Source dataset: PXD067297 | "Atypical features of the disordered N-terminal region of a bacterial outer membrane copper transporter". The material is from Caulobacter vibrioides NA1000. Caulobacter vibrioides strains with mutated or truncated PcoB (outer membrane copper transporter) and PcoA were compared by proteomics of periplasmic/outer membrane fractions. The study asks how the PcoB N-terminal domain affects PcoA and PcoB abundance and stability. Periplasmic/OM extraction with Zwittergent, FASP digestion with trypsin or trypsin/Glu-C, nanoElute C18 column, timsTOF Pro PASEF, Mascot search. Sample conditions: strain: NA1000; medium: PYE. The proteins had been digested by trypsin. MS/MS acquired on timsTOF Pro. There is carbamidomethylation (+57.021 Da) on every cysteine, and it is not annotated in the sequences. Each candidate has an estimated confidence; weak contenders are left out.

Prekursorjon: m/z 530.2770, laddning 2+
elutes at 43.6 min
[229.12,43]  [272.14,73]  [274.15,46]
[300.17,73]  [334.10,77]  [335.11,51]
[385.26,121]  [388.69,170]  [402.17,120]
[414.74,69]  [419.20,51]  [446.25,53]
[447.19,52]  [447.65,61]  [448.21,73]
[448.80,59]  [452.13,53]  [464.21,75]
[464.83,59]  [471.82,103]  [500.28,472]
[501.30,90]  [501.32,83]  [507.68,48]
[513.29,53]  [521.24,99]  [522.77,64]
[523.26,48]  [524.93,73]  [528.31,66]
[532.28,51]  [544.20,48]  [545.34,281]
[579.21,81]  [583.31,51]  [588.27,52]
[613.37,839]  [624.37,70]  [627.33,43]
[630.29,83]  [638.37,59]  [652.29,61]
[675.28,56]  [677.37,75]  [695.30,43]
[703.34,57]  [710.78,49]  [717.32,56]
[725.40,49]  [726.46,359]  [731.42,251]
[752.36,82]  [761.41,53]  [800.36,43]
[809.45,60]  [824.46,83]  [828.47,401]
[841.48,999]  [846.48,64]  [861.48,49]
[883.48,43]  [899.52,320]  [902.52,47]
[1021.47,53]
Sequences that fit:
1. SMDLLDLPR - very high, 99%
Mods: none | Error: -3.4 ppm | Share of listed intensity explained: 40% | Cleavages seen: 5 of 8 | From protein: Exodeoxyribonuclease III (CCNA_03821, A0A0H3CG43) | Residues: 186-194 | Taxon: Caulobacter vibrioides
What each peak is:
* 385.26 = y(3)
* 500.28 = y(4)
* 613.37 = y(5)
* 726.46 = y(6)
* 841.48 = y(7)
* 334.10 = b(3)
* 447.19 = b(4)
* 824.46 = y(7)-NH3
* 419.20 = a(4)